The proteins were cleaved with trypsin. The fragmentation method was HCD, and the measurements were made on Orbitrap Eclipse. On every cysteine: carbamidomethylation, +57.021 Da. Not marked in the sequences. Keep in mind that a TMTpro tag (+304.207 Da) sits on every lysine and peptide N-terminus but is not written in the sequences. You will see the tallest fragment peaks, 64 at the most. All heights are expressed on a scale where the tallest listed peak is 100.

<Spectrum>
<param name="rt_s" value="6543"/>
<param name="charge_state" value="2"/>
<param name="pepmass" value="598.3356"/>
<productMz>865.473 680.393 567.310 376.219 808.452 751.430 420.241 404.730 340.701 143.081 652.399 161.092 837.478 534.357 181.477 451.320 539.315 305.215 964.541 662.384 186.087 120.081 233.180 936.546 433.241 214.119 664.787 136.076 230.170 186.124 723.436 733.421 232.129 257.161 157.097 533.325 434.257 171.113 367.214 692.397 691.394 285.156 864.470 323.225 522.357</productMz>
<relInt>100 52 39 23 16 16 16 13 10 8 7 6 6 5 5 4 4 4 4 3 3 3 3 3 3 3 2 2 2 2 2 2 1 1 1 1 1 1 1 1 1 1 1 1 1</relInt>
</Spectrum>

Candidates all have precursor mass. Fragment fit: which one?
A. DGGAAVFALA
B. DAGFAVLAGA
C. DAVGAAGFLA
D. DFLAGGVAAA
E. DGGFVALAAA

DFLAGGVAAA, listed as D. Compare the matched b and y ions: 2 for A, 2 for B, 1 for C, 9 for D and 5 for E.

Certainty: 0.99
Fragment matches:
| m/z | ion |
|---|---|
| 865.473 | b6 |
| 680.393 | b3 |
| 567.310 | b2 |
| 808.452 | b5 |
| 751.430 | b4 |
| 420.241 | b1 |
| 143.081 | y2-H2O |
| 652.399 | a3 |
| 161.092 | y2 |
| 837.478 | a6 |
| 539.315 | a2 |
| 305.215 | whole tag |
| 964.541 | b7 |
| 662.384 | b3-H2O |
| 186.087 | internal AGG |
| 120.081 | F immonium |
| 936.546 | a7 |
| 214.119 | y3-H2O |
| 723.436 | a4 |
| 733.421 | b4-H2O |
| 232.129 | y3 |
| 157.097 | internal GV |
| 171.113 | internal VA |
| 285.156 | internal AGGV |